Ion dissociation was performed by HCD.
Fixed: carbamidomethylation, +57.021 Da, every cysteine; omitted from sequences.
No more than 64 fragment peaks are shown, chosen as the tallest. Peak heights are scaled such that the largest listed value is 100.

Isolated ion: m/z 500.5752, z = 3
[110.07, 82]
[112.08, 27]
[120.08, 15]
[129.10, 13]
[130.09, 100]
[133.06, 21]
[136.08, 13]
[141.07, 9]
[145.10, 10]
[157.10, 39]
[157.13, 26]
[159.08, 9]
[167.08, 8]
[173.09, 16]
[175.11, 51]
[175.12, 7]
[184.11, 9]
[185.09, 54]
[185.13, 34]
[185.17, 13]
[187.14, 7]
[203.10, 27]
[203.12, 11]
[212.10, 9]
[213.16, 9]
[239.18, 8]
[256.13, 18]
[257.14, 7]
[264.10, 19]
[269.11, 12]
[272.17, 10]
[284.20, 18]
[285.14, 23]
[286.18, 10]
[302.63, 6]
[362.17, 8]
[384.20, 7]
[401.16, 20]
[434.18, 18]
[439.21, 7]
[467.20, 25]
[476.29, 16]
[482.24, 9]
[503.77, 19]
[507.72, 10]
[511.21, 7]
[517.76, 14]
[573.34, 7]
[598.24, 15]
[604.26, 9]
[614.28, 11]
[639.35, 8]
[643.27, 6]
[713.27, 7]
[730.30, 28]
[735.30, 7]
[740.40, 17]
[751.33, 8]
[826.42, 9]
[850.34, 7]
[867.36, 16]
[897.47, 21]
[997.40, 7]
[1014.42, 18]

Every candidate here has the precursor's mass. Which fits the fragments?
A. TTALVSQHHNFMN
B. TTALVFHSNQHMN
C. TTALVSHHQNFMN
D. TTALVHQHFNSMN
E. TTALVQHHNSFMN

Choose B, TTALVFHSNQHMN.

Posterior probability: 0.99
Identified fragments: 110.07 -> Imm-H, 120.08 -> Imm-F, 133.06 -> y1, 175.11 -> a2, 185.09 -> b2-H2O, 203.10 -> b2, 256.13 -> b3-H2O, 264.10 -> y2, 284.20 -> int(ALV), 286.18 -> int(TAL), 384.20 -> int(VFH), 401.16 -> y3, 434.18 -> y7^2+, 467.20 -> int(HSNQ), 507.72 -> y8^2+, 511.21 -> y4-H2O, 643.27 -> y5, 713.27 -> y6-NH3, 730.30 -> y6, 867.36 -> y7, 997.40 -> y8-NH3, 1014.42 -> y8